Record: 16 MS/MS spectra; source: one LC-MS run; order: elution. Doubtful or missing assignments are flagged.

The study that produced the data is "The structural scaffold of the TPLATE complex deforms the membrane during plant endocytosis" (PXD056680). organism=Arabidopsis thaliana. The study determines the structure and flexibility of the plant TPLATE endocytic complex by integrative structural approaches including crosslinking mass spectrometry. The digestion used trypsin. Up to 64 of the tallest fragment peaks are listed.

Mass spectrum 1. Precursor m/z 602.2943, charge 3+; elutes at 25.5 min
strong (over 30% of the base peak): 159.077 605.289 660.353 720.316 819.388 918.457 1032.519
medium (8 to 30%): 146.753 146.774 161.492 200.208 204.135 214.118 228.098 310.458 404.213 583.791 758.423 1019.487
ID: ASSAAAAANATVVDSNAE(+57.02)K, probability 25%; alternatively ASSAAAAANATVVDSNAEK(+57.02), probability 10%
The site of the modification is ambiguous.
Fragment annotation, taking the likeliest candidate:
* 159.077 = b2
* 214.118 = AAA internal
* 228.098 = b3-H2O
* 404.213 = y3
* 605.289 = y5
* 720.316 = y6
* 819.388 = y7
* 918.457 = y8
* 1019.487 = y9

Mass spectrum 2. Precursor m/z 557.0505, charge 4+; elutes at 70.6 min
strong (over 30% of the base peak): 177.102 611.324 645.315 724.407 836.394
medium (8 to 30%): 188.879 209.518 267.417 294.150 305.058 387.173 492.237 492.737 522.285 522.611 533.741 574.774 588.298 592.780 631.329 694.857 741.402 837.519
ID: LSHVH(+57.02)ISESQNVIIADHIR, probability 15%; alternatively LSH(+57.02)VHISESQNVIIADHIR, probability 15%; alternatively (+57.02)-LSHVHISESQNVIIADHIR, probability 10%
The site of the modification is ambiguous.
Fragment annotation, taking the likeliest candidate:
* 522.285 = y4-H2O
* 588.298 = b10 2+
* 611.324 = y5
* 631.329 = b5
* 645.315 = b11 2+
* 694.857 = b12 2+
* 724.407 = y6
* 741.402 = y13 2+

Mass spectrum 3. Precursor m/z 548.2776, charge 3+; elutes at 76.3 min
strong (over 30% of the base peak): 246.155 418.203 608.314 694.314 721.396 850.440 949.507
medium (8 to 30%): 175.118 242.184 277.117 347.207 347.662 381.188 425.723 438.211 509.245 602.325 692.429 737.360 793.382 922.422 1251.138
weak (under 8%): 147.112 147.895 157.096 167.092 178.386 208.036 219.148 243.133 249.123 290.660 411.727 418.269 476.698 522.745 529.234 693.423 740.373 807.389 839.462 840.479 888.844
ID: SVH(+57.02)GAVIEVFEGDAR, probability 55%; alternatively (+57.02)-SVHGAVIEVFEGDAR, probability 15%
The site of the modification is ambiguous.
Fragment annotation, taking the likeliest candidate:
* 175.118 = y1
* 243.133 = IE internal
* 246.155 = y2
* 249.123 = FE-CO internal
* 277.117 = FE internal
* 347.662 = y6 2+
* 381.188 = b3
* 418.203 = y4
* 425.723 = b8 2+
* 438.211 = b4
* 509.245 = b5
* 529.234 = y5-H2O
* 608.314 = b6
* 694.314 = y6
* 721.396 = b7
* 793.382 = y7
* 850.440 = b8
* 922.422 = y8
* 949.507 = b9

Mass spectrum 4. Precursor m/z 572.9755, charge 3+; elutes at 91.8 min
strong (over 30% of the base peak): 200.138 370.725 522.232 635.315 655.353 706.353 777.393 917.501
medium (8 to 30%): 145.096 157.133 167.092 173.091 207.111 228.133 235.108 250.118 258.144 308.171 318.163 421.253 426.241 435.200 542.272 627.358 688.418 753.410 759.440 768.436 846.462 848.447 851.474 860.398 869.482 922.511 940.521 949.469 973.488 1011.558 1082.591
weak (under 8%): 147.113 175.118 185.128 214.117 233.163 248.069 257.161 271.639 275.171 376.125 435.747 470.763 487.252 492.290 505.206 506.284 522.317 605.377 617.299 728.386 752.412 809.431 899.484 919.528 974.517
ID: YAIH(+57.02)LITAAALSC(+57.02)QK, probability 70%
Fragment annotation:
* 145.096 = TA-CO internal
* 147.113 = y1
* 157.133 = AI-CO internal
* 173.091 = TA internal
* 185.128 = AI internal
* 207.111 = a2
* 214.117 = AAA internal
* 235.108 = b2
* 248.069 = SC(+57.02) internal
* 257.161 = y2-H2O
* 258.144 = y2-NH3
* 271.639 = b4 2+
* 275.171 = y2
* 308.171 = IH(+57.02) internal
* 318.163 = y5 2+
* 376.125 = SC(+57.02)Q internal
* 421.253 = IH(+57.02)L internal
* 426.241 = b7-H2O 2+
* 435.200 = y3
* 470.763 = b8 2+
* 492.290 = AIH(+57.02)L internal
* 505.206 = y4-NH3
* 506.284 = b9 2+
* 522.232 = y4
* 542.272 = b4
* 617.299 = y5-H2O
* 627.358 = a5
* 635.315 = y5
* 655.353 = b5
* 706.353 = y6
* 768.436 = b6
* 777.393 = y7
* 851.474 = b7-H2O
* 869.482 = b7
* 922.511 = b8-H2O
* 940.521 = b8
* 949.469 = y9
* 1011.558 = b9
* 1082.591 = b10

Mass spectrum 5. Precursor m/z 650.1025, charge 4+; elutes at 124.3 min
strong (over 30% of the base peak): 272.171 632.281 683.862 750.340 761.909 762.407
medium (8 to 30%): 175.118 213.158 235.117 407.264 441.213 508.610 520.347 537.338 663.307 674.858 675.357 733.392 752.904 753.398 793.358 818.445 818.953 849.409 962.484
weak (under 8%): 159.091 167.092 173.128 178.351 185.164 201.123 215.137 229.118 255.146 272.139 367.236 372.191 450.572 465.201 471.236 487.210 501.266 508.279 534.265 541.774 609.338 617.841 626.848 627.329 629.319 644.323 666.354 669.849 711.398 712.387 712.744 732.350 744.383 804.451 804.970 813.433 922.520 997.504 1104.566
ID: HPLQPHLVATGTNVGIIVSEFDPR, probability 99%
Mods: none; Monoisotopic mass: 2596.3762 Da; Mass error: +1.8 ppm; Share of listed intensity explained: 67%; Cleavages seen: 13 of 23; Cleavage: one end was not made by the enzyme
Fragment annotation:
* 175.118 = y1
* 185.164 = LV-CO internal
* 213.158 = LV internal
* 235.117 = b2
* 255.146 = y2-NH3
* 272.171 = y2
* 508.279 = b15 3+
* 508.610 = b15 3+ isotope
* 534.265 = y4
* 617.841 = b12-H2O 2+
* 626.848 = b12 2+
* 663.307 = y5
* 674.858 = b13-H2O 2+
* 675.357 = b13-NH3 2+
* 683.862 = b13 2+
* 733.392 = b14 2+
* 750.340 = y6
* 752.904 = b15-H2O 2+
* 753.398 = b15-NH3 2+
* 761.909 = b15 2+
* 762.407 = b15 2+ isotope
* 818.445 = b16 2+
* 818.953 = b16 2+ isotope
* 849.409 = y7
* 922.520 = b8
* 962.484 = y8

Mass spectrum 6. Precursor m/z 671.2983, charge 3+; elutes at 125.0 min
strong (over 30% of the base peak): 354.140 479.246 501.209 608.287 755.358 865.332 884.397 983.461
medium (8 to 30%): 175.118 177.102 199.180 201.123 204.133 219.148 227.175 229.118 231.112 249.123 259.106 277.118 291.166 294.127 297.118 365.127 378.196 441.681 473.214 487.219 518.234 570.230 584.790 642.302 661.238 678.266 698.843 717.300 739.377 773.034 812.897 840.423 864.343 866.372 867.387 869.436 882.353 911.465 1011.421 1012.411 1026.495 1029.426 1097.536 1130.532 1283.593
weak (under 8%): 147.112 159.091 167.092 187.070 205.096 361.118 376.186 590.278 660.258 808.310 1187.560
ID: (+57.02)-QQGFC(+57.02)FGFVEFETSSGK, probability 25%
Fragment annotation:
* 147.112 = y1
* 177.102 = GF-CO internal
* 201.123 = VE-CO internal
* 204.133 = y2
* 205.096 = GF internal
* 229.118 = VE internal
* 249.123 = EF-CO internal
* 259.106 = EF-H2O internal
* 277.118 = EF internal
* 291.166 = y3
* 297.118 = b2-NH3
* 354.140 = b3-NH3
* 365.127 = GFC(+57.02) internal
* 376.186 = FVE internal
* 378.196 = y4
* 479.246 = y5
* 501.209 = b4-NH3
* 518.234 = b4
* 590.278 = y6-H2O
* 608.287 = y6
* 660.258 = b5-H2O
* 661.238 = b5-NH3
* 678.266 = b5
* 755.358 = y7
* 808.310 = b6-NH3
* 864.343 = b7-H2O
* 865.332 = b7-NH3
* 882.353 = b7
* 884.397 = y8
* 983.461 = y9
* 1011.421 = b8-H2O
* 1029.426 = b8
* 1130.532 = y10
* 1187.560 = y11

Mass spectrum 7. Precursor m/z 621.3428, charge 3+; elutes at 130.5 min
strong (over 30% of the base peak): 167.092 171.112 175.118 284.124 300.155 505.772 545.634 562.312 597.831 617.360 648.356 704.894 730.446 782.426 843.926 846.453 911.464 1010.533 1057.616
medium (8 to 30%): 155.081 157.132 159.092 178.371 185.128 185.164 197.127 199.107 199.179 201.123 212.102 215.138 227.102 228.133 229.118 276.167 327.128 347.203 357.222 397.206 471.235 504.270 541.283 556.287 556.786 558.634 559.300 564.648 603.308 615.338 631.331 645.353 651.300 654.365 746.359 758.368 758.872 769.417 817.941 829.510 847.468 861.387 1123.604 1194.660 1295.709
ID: GLGPELTAIVEQLH(+57.02)ATR, probability 90%
Mods: carbamidomethylation on H14; Monoisotopic mass: 1861.0058 Da; Mass error: +0.4 ppm; Share of listed intensity explained: 62%; Cleavages seen: 15 of 16
Fragment annotation:
* 155.081 = GP internal
* 157.132 = AI-CO internal
* 171.112 = b2
* 175.118 = y1
* 185.128 = AI internal
* 197.127 = LT-H2O internal
* 199.107 = PE-CO internal
* 201.123 = VE-CO internal
* 215.138 = LT internal
* 227.102 = PE internal
* 228.133 = b3
* 229.118 = VE internal
* 276.167 = y2
* 284.124 = GPE internal
* 347.203 = y3
* 397.206 = LGPE internal
* 505.772 = y8 2+
* 541.283 = y4
* 545.634 = y14 3+
* 562.312 = y9 2+
* 597.831 = y10 2+
* 615.338 = precursor-H2O 3+
* 648.356 = y11 2+
* 654.365 = y5
* 704.894 = y12 2+
* 769.417 = y13 2+
* 782.426 = y6
* 817.941 = y14 2+
* 846.453 = y15 2+
* 911.464 = y7
* 1010.533 = y8
* 1123.604 = y9
* 1194.660 = y10
* 1295.709 = y11

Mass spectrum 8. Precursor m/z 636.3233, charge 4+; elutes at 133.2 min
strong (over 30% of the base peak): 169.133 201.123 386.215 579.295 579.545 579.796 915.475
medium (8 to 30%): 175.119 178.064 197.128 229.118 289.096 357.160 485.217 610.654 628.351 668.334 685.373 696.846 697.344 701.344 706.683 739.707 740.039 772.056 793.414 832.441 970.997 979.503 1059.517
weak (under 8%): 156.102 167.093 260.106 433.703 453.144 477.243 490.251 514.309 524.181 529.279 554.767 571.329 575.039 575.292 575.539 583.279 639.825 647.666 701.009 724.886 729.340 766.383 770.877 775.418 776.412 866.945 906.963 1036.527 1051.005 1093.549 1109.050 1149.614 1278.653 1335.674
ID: DIPVC(+57.02)QPFHLE(+57.02)LNFFNKPNR, probability 50%; alternatively DIPVC(+57.02)QPFH(+57.02)LELNFFNKPNR, probability 15%; alternatively DIPVC(+57.02)QPFHLELNFFNK(+57.02)PNR, probability 5%
The site of the modification is ambiguous.
Fragment annotation, taking the likeliest candidate:
* 169.133 = PV-CO internal
* 175.119 = y1
* 197.128 = PV internal
* 201.123 = a2
* 229.118 = b2
* 260.106 = VC(+57.02) internal
* 289.096 = C(+57.02)Q internal
* 357.160 = PVC(+57.02) internal
* 386.215 = y3
* 485.217 = PVC(+57.02)Q internal
* 514.309 = y4
* 529.279 = y12 3+
* 579.295 = y18 4+
* 579.545 = y18 4+ isotope
* 579.796 = y18 4+ 2nd isotope
* 610.654 = y14 3+
* 628.351 = y5
* 706.683 = y16 3+
* 724.886 = y11 2+
* 729.340 = PVC(+57.02)QPF internal
* 739.707 = y17 3+
* 740.039 = y17 3+ isotope
* 772.056 = y18 3+
* 775.418 = y6
* 793.414 = y12 2+
* 866.945 = y13 2+
* 906.963 = y14-NH3 2+
* 915.475 = y14 2+
* 970.997 = y15-NH3 2+
* 979.503 = y15 2+
* 1036.527 = y8
* 1051.005 = y16-NH3 2+
* 1059.517 = y16 2+
* 1109.050 = y17 2+
* 1149.614 = y9
* 1335.674 = y10

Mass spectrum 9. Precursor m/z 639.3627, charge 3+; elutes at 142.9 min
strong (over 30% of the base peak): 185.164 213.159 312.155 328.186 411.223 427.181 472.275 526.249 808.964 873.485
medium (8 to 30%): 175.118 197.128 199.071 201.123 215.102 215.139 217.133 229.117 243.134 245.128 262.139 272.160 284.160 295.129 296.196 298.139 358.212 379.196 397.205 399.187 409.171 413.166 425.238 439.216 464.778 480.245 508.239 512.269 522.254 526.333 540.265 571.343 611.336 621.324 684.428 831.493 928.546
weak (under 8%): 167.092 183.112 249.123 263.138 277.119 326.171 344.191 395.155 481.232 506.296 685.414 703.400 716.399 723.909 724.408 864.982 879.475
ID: LVLTFEPSTPFLVPLDK, probability 99%
Mods: none; Monoisotopic mass: 1915.0707 Da; Mass error: -2.3 ppm; Share of listed intensity explained: 25%; Cleavages seen: 8 of 16
Fragment annotation:
* 185.164 = a2
* 213.159 = b2
* 262.139 = y2
* 326.171 = PLD internal
* 358.212 = PFL internal
* 425.238 = VPLD internal
* 464.778 = y8 2+
* 472.275 = y4
* 506.296 = y9-H2O 2+
* 571.343 = y5
* 684.428 = y6
* 703.400 = b6
* 831.493 = y7
* 928.546 = y8

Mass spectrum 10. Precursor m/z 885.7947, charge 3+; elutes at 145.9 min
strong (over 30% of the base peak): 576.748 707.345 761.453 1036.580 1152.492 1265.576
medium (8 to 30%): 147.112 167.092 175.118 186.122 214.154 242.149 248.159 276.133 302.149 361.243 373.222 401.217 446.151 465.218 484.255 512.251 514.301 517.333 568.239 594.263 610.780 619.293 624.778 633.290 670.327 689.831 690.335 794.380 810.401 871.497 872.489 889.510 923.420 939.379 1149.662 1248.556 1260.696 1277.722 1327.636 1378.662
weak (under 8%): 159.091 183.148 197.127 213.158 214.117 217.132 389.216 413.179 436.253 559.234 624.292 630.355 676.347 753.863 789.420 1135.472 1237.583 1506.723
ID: NVGH(+57.02)EISENDLLQLFQPFGVITK, probability 70%
Fragment annotation:
* 147.112 = y1
* 186.122 = a2
* 213.158 = VI internal
* 214.117 = b2
* 214.154 = LQ-CO internal
* 242.149 = LQ internal
* 248.159 = y2
* 276.133 = FQ internal
* 302.149 = PFG internal
* 361.243 = y3
* 389.216 = QLF internal
* 401.217 = PFGV internal
* 436.253 = y8-H2O 2+
* 446.151 = SEND internal
* 465.218 = b4
* 514.301 = PFGVI internal
* 517.333 = y5
* 568.239 = b10-NH3 2+
* 576.748 = b10 2+
* 594.263 = b5
* 624.292 = b11-H2O 2+
* 624.778 = b11-NH3 2+
* 630.355 = y11-H2O 2+
* 633.290 = b11 2+
* 689.831 = b12 2+
* 690.335 = b12 2+ isotope
* 707.345 = b6
* 753.863 = b13 2+
* 761.453 = y7
* 794.380 = b7
* 810.401 = b14 2+
* 871.497 = y8-H2O
* 872.489 = y8-NH3
* 889.510 = y8
* 923.420 = b8
* 1036.580 = y9
* 1135.472 = b10-NH3
* 1149.662 = y10
* 1152.492 = b10
* 1237.583 = a11
* 1248.556 = b11-NH3
* 1260.696 = y11-NH3
* 1265.576 = b11
* 1277.722 = y11
* 1378.662 = b12
* 1506.723 = b13

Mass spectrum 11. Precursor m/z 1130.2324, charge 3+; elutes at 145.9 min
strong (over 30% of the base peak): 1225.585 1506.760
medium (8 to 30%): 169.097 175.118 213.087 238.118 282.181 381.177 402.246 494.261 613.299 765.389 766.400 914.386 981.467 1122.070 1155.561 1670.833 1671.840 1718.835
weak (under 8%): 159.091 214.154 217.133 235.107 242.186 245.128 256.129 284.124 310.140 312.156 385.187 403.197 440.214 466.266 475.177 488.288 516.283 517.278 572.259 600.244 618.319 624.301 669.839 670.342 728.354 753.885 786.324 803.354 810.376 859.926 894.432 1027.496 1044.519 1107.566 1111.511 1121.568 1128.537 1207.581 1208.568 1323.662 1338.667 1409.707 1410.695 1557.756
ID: LKPVDQC(+57.02)WQPASFLPDPALPFSEFTDQVR, probability 99%
Mods: carbamidomethylation on C7; Monoisotopic mass: 3387.6598 Da; Mass error: +4.6 ppm; Share of listed intensity explained: 87%; Cleavages seen: 19 of 28; Cleavage: one end was not made by the enzyme
Fragment annotation:
* 159.091 = Imm-W
* 169.097 = PA internal
* 175.118 = y1
* 213.087 = PD internal
* 217.133 = PF-CO internal
* 235.107 = SF internal
* 238.118 = PAS-H2O internal
* 242.186 = b2
* 245.128 = PF internal
* 256.129 = PAS internal
* 282.181 = PAL internal
* 284.124 = DPA internal
* 310.140 = PDP internal
* 312.156 = PVD internal
* 381.177 = PDPA internal
* 402.246 = y3
* 403.197 = PASF internal
* 440.214 = PVDQ internal
* 475.177 = QC(+57.02)W internal
* 494.261 = PDPAL internal
* 516.283 = PASFL internal
* 517.278 = y4
* 600.244 = PVDQC(+57.02) internal
* 613.299 = y10 2+
* 618.319 = y5
* 669.839 = y11 2+
* 670.342 = y11 2+ isotope
* 753.885 = y13 2+
* 765.389 = y6
* 786.324 = PVDQC(+57.02)W internal
* 859.926 = y15 2+
* 894.432 = y7
* 981.467 = y8
* 1027.496 = b8
* 1111.511 = y9-NH3
* 1122.070 = b20-H2O 2+
* 1128.537 = y9
* 1155.561 = b9
* 1207.581 = y10-H2O
* 1208.568 = y10-NH3
* 1225.585 = y10
* 1323.662 = b11
* 1338.667 = y11
* 1409.707 = y12
* 1410.695 = b12
* 1506.760 = y13
* 1557.756 = b13
* 1670.833 = b14
* 1671.840 = b14 isotope
* 1718.835 = y15

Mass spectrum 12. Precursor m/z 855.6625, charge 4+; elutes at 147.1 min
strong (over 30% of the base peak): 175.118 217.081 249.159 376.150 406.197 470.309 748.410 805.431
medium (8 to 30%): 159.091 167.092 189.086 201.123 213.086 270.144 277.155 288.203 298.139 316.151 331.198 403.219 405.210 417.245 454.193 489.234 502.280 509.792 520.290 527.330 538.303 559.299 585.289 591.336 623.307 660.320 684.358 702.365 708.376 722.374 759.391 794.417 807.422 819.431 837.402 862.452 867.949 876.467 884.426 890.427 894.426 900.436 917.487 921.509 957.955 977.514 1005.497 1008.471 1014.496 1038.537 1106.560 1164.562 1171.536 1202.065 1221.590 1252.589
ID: SEVSSIVSEVPDYLFGLDNFDETAPPH(+57.02)ELR, probability 70%
Fragment annotation:
* 175.118 = y1
* 189.086 = a2
* 201.123 = SI internal
* 213.086 = PD internal
* 217.081 = b2
* 249.159 = YL-CO internal
* 270.144 = TAP internal
* 277.155 = YL internal
* 288.203 = y2
* 298.139 = b3-H2O
* 316.151 = b3
* 376.150 = PDY internal
* 403.219 = y6 2+
* 417.245 = y3
* 489.234 = PDYL internal
* 585.289 = b6-H2O
* 684.358 = b7-H2O
* 702.365 = b7
* 708.376 = y5
* 805.431 = y6
* 876.467 = y7
* 884.426 = y15 2+
* 900.436 = b9-H2O
* 957.955 = y16 2+
* 977.514 = y8
* 1005.497 = y17-H2O 2+
* 1014.496 = y17 2+
* 1106.560 = y9
* 1202.065 = y20 2+
* 1221.590 = y10

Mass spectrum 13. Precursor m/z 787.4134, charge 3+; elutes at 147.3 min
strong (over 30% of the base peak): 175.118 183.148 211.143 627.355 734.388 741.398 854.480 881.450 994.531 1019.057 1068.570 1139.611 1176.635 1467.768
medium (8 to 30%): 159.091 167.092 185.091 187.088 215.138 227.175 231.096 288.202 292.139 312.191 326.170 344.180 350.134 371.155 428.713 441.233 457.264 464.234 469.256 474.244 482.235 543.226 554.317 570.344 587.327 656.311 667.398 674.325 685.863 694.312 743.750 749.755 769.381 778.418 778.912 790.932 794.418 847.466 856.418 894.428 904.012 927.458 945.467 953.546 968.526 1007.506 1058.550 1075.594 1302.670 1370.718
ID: unidentified

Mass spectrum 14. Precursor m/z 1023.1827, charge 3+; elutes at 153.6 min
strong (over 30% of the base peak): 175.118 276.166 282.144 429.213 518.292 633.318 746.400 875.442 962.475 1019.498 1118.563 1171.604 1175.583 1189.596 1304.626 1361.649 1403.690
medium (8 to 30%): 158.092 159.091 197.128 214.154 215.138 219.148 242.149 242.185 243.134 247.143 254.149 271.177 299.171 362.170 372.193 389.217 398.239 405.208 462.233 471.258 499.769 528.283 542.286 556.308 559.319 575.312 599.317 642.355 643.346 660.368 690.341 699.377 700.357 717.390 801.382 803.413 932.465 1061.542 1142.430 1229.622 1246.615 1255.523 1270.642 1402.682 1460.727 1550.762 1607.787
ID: no peptide assigned

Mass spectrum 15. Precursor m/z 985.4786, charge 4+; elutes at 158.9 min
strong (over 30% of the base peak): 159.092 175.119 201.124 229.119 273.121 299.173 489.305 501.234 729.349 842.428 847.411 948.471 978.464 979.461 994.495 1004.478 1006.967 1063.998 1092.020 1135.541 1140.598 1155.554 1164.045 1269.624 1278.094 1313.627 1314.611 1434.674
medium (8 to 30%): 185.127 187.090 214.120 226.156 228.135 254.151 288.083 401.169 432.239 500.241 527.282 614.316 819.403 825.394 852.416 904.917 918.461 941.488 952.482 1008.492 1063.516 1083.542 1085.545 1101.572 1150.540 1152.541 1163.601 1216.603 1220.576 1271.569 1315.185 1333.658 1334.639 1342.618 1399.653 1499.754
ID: VESNALDIVQALEDLGSGLGFDGAHDVEHC(+57.02)LADSGVVK at M+2, probability 98%
Mods: carbamidomethylation on C30; Monoisotopic mass: 3935.8847 Da; Share of listed intensity explained: 51%; Cleavages seen: 22 of 37
Fragment annotation:
* 185.127 = AL internal
* 201.124 = a2
* 228.135 = VQ internal
* 229.119 = b2
* 273.121 = SNA internal
* 299.173 = NAL internal
* 489.305 = y5
* 501.234 = b5
* 614.316 = b6
* 729.349 = b7
* 825.394 = b8-NH3
* 842.428 = b8
* 847.411 = y16 2+
* 904.917 = y17 2+
* 941.488 = b9
* 948.471 = y9
* 978.464 = y18 2+
* 1006.967 = y19 2+
* 1063.516 = y20 2+
* 1085.545 = y10
* 1092.020 = y21 2+
* 1135.541 = y22 2+
* 1140.598 = b11
* 1164.045 = y23 2+
* 1220.576 = y24 2+
* 1278.094 = y25 2+
* 1342.618 = y26 2+
* 1434.674 = y28 2+

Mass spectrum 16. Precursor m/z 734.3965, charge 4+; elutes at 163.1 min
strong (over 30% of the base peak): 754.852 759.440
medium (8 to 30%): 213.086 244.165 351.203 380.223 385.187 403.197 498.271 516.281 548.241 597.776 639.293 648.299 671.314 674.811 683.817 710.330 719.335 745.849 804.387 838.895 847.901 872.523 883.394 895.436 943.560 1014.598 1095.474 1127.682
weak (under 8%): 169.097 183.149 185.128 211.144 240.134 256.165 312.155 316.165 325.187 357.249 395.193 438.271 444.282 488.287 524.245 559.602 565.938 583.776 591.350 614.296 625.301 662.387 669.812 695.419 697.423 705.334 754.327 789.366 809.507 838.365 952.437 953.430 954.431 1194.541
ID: TDLH(+57.02)FPDPDVTAAAVSILAALPAFSLPK, probability 65%
Fragment annotation:
* 169.097 = PA internal
* 183.149 = LP-CO internal
* 185.128 = LA internal
* 211.144 = LP internal
* 213.086 = PD internal
* 244.165 = y2
* 256.165 = LAA internal
* 312.155 = b3-H2O
* 316.165 = PAF internal
* 357.249 = y3
* 380.223 = y7 2+
* 403.197 = PAFS internal
* 444.282 = y4
* 516.281 = PAFSL internal
* 524.245 = b4
* 548.241 = b9 2+
* 591.350 = y5
* 597.776 = b10 2+
* 639.293 = b11-H2O 2+
* 648.299 = b11 2+
* 662.387 = y6
* 671.314 = b5
* 674.811 = b12-H2O 2+
* 683.817 = b12 2+
* 710.330 = b13-H2O 2+
* 719.335 = b13 2+
* 745.849 = b14-H2O 2+
* 754.852 = b14 2+
* 759.440 = y7
* 804.387 = b15 2+
* 838.895 = b16-H2O 2+
* 847.901 = b16 2+
* 872.523 = y8
* 883.394 = b7
* 895.436 = b17-H2O 2+
* 943.560 = y9
* 1014.598 = y10
* 1095.474 = b9
* 1127.682 = y11
* 1194.541 = b10